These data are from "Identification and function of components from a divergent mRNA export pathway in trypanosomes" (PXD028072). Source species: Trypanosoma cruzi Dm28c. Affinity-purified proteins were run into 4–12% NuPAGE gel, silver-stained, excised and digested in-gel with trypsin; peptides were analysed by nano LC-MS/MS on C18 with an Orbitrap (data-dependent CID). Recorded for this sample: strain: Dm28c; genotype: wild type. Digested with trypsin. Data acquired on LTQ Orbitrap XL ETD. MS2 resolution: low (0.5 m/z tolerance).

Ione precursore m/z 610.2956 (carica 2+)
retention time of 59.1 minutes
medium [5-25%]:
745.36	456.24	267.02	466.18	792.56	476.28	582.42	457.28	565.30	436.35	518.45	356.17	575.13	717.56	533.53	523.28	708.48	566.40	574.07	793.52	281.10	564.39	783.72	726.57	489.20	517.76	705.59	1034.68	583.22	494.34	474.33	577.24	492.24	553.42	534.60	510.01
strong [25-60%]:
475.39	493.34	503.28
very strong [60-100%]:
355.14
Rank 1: [Gln->pyro-Glu]-QDEFLESQLK (0.90)
Modified residues: cyclisation to pyroglutamate on the N-terminus
Formula: C54H82N12O20
Mass error: -0.2 ppm
Explained intensity: 22%
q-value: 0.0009
Protein match: ABC transporter (TCDM_03086, V5BPQ0)
Protein positions: 325-334
Protein's organism: Trypanosoma cruzi
Neutral mass: 1218.577 Da
Order not fixed by the main ion series: Q1-E3, L5-E6, S7-K10
Labelled peaks:
356.17: b3
475.39: y4
476.28: y4+i
503.28: b4
717.56: y6
745.36: b6